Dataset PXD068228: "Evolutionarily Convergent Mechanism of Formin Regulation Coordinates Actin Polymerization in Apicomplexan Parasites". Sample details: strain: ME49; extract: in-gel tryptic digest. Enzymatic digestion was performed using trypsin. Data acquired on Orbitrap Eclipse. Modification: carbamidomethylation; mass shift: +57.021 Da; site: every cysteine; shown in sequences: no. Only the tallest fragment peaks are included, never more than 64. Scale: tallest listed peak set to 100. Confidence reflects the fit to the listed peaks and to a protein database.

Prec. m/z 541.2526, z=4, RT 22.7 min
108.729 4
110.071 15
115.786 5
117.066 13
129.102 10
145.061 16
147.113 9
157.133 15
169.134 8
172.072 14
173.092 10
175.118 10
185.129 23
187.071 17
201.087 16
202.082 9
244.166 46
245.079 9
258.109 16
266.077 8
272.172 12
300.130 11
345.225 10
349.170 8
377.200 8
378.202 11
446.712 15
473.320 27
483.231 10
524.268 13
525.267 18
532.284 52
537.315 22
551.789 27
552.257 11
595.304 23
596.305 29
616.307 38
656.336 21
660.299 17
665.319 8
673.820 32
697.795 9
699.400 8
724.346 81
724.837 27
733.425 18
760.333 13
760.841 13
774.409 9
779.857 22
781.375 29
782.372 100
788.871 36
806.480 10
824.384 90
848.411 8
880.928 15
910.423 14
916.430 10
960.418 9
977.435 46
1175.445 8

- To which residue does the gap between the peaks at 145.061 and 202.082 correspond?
  Here the gap is 57.021, a match for glycine (G) with its residue mass of 57.021.

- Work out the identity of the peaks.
  * 147.113 = y1 +K
* 473.320 = y4 +GIR
* 774.409 = y7 +GED
* 551.789 = y10^2 +GRD
* 616.307 = y11^2 +E
* 673.820 = y12^2 +D
* 724.346 = y13^2 +T
* 483.231 = y13^3
* 788.871 = y14^2 +E
* 824.384 = y15^2 +A
* 880.928 = y16^2 +L
* 145.061 = b2 +SG
* 202.082 = b3 +G
* 129.102 = y1-18
* 779.857 = y14-18^2
* 117.066 = a2
* 258.109 = int(GEA)

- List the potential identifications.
  SGGEALAETDEGRDGEDGIRK, 0.99

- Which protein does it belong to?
  PLU-1 family protein (TGME49_253750, S8F7G4), residues 5266 to 5286.